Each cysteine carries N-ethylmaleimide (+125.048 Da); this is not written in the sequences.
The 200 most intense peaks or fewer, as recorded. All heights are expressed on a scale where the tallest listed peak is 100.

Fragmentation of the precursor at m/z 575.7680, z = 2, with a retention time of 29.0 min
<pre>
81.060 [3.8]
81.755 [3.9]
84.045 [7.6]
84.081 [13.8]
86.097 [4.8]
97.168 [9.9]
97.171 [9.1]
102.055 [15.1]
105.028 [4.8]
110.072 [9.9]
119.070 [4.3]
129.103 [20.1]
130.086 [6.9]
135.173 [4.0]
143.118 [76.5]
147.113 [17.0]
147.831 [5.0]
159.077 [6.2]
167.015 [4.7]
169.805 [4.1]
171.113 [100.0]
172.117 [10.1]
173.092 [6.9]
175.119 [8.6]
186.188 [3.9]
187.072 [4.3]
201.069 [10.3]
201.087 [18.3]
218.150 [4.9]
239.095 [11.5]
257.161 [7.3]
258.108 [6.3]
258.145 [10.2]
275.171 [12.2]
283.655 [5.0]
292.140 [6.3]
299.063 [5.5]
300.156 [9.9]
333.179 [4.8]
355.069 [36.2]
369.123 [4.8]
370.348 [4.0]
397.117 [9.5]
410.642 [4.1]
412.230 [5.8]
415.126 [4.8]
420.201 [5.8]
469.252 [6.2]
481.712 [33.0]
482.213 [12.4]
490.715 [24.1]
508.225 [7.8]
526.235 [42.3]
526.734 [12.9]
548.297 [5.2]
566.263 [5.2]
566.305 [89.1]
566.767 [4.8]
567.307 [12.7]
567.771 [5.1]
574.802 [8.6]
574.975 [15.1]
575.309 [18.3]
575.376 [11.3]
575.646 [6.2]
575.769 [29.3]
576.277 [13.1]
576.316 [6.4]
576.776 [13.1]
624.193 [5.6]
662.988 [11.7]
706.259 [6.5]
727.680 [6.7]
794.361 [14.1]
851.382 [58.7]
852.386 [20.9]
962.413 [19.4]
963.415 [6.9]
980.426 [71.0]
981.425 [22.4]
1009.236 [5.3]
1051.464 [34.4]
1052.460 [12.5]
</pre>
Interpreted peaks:
y1: 147.113
y2: 275.171
y3: 412.230
y4: 469.252
y5: 566.305
y5(2+): 283.655
y6: 794.361
y7: 851.382
y8: 980.426
y8(2+): 490.715
y9: 1051.464
y9(2+): 526.235
b2: 171.113
b3: 300.156
y1-H2O: 129.103
y1-NH3: 130.086
y2-H2O: 257.161
y2-NH3: 258.145
y8-H2O: 962.413
y8-H2O(2+): 481.712
a2: 143.118
parent(2+): 575.769
int. EG-CO: 159.077
int. AE-CO: 173.092
int. EG: 187.072
int. AE: 201.087
int. AEG: 258.108
int. PGH: 292.140
int. EGC-H2O: 397.117
int. EGC: 415.126
int. PGHQ: 420.201
imm E-H2O: 84.045
imm K-NH3: 84.081
imm E: 102.055
imm H: 110.072
b2+i: 172.117
y8-H2O(2+)+i: 482.213
y9(2+)+i: 526.734
y5+i: 567.307
y7+i: 852.386
y8-H2O+i: 963.415
y8+i: 981.425
y9+i: 1052.460
Possible peptides:
#1 VAEGCPGHQK (confident, 99%)
Mods: only the fixed ones; Precursor mass error: -2.0 ppm; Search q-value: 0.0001; Protein: Vinculin (Vinc, O46037); Organism: Drosophila melanogaster; Measured neutral mass: 1149.521 Da; Order not shown by the fragments: none

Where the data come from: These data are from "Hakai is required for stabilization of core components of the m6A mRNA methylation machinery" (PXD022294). The sample was sourced from Drosophila melanogaster. Recorded for this sample: strain: S2R+; material: cells; genotype: control knockdown (lacZ dsRNA). The enzyme used for digestion was trypsin. Instrument: Q Exactive Plus; fragmentation: HCD.